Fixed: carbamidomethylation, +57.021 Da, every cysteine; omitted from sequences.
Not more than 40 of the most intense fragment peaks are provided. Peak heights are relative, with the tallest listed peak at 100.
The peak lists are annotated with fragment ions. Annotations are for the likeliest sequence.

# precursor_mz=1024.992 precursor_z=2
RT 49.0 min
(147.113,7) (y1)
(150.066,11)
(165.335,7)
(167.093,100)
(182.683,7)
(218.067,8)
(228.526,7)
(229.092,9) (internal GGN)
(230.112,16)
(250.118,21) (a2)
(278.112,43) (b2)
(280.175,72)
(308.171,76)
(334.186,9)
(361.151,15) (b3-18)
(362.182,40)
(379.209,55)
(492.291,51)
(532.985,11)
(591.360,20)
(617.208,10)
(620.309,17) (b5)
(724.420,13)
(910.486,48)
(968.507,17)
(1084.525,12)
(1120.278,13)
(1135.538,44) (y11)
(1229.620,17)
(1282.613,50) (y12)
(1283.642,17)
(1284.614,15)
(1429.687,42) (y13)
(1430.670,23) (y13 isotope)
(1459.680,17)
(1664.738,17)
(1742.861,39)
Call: NYTQLFFGGNITSADCLK (confidence 90%)
Mods: only the fixed ones; Formula: C91H137N23O29S; Monoisotopic mass: 2047.9673 Da; Share of listed intensity explained: 27%; Precursor neutral mass: 2047.969 Da; Order not fixed by the main ion series: N1-Y2, T3-L5, G8-L17

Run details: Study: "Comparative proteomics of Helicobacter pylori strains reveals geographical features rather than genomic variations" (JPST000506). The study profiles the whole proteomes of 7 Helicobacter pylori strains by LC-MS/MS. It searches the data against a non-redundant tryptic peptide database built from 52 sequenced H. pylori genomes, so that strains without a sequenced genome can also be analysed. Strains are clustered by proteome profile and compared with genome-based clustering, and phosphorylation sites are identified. The sample: organism: Helicobacter pylori. Peptides were produced with trypsin as the protease.